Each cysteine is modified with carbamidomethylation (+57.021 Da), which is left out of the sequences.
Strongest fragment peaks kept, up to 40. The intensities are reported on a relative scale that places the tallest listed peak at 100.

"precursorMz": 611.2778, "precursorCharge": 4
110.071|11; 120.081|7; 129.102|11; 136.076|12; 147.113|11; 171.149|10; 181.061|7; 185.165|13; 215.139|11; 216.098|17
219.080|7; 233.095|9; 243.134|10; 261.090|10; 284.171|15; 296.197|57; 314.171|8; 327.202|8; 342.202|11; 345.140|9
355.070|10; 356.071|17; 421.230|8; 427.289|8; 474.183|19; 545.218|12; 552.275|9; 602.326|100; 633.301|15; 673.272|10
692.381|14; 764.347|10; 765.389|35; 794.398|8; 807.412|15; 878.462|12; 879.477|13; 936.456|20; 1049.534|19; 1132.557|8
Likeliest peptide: SQEEAQLEMEAM[+15.9949]LEDTGLHHK, 50% or SQEEAQLEM[+15.9949]EAMLEDTGLHHK, 50%
Same sequence; the site is what is uncertain.
Taxon: Homo sapiens | Measured neutral mass: 2441.082 Da
Identified fragments (top candidate): immonium H 110.07; y1-H2O 129.10; y1 147.11; b2 216.10; y2 284.17; b3 345.14; y3 421.23; b4 474.18; b5 545.22; y16(3+) 633.30; b6 673.27; y6 692.38; y13(2+) 764.35; y7 807.41; y8 936.46; y9 1049.53

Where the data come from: The sample was sourced from Homo sapiens. The protein sample was treated with trypsin for digestion. Acquired with HCD fragmentation.